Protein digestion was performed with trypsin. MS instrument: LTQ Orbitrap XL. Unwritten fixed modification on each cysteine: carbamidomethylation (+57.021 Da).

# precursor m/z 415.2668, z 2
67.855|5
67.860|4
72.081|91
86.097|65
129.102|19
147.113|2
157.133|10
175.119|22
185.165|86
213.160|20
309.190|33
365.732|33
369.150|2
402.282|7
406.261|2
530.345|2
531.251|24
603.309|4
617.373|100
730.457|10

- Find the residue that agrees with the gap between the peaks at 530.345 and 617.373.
  A gap of 87.028 fits serine (S), residue mass 87.032.

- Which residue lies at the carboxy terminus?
  Arginine (R).

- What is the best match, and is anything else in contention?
  * VLSQVKR 99%

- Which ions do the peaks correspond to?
  72.081,imm V
86.097,imm L/I
175.119,y1
185.165,a2
213.160,b2
309.190,y5++
365.732,y6++
402.282,y3
406.261,prec-H2O++
530.345,y4
617.373,y5
730.457,y6